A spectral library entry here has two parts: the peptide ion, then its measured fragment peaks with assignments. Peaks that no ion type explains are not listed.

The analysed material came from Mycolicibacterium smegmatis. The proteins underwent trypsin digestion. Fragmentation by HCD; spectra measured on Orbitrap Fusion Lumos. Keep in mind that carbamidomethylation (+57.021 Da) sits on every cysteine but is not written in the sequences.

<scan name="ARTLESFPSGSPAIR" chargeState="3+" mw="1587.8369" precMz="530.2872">
<productMz>157.096 175.118 185.091 187.143 211.117 215.138 228.649 383.713 392.718 403.212 439.264 442.276 456.291 466.252 543.323 571.318 600.344 640.339 658.350 687.376 766.417 777.423 784.428 805.417</productMz>
<RelativeIntensity>10 7 13 4 2 4 7 10 100 3 4 4 29 3 13 20 49 31 70 79 27 65 92 96</RelativeIntensity>
<annotation>"internal PS-CO" "y1" "internal PS" "internal TL-CO" "b2-NH3" "internal TL" "y4^2" "y8-H2O^2" "y8^2" "b7^2" "y4-NH3" "b4" "y4" "y9^2" "y5" "b5" "y6" "b6-H2O" "b6" "y7" "y8-H2O" "a7" "y8" "b7"</annotation>
</scan>
Match confidence: 0.99

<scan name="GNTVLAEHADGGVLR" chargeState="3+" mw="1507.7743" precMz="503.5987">
<productMz>175.118 255.108 412.721 477.242 501.313 512.759 569.303 569.804 616.338 618.837 687.376 824.436</productMz>
<RelativeIntensity>18 25 68 25 35 62 87 100 24 48 40 27</RelativeIntensity>
<annotation>"y1" "b3-H2O" "y8^2" "y9^2" "y5" "y10^2" "y11^2" "y11^2 isotope" "y6" "y12^2" "y7" "y8"</annotation>
</scan>
Match confidence: 0.99

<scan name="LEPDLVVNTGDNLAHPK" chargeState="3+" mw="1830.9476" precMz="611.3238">
<productMz>147.112 185.091 213.086 215.138 243.133 244.165 326.170 381.223 425.238 452.260 524.306 530.612 583.300 632.834 638.349 679.386 689.376 786.907 794.411 795.413 834.411 851.434 952.480 1048.517 1049.495 1066.524 1148.572 1165.589 1264.667</productMz>
<RelativeIntensity>5 5 36 100 49 45 71 15 45 19 15 37 14 11 10 16 12 12 15 58 5 38 26 6 9 40 8 37 7</RelativeIntensity>
<annotation>"y1" "internal PD-CO" "internal PD" "a2" "b2" "y2" "internal PDL" "y3" "internal PDLV" "y4" "internal PDLVV" "y15^3" "y11^2" "y12^2" "internal PDLVVN" "y6" "y13^2" "y15-NH3^2" "y7" "y15^2" "y8-NH3" "y8" "y9" "y10-H2O" "y10-NH3" "y10" "y11-NH3" "y11" "y12"</annotation>
</scan>
Match confidence: 0.99

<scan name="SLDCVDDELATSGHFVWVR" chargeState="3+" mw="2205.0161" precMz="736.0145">
<productMz>173.128 201.122 276.064 316.148 360.102 460.265 559.332 580.300 636.844 706.399 816.390 865.925 900.476 945.935 987.512 1003.449 1088.560 1159.595 1272.675</productMz>
<RelativeIntensity>100 24 12 13 17 12 8 12 9 12 34 26 14 10 22 23 32 32 10</RelativeIntensity>
<annotation>"a2" "b2" "internal DC" "b3" "internal DDE" "y3" "y4" "y10^2" "y11^2" "y5" "y14^2" "y15^2" "y7" "y16^2" "y8" "y17^2" "y9" "y10" "y11"</annotation>
</scan>
Match confidence: 0.99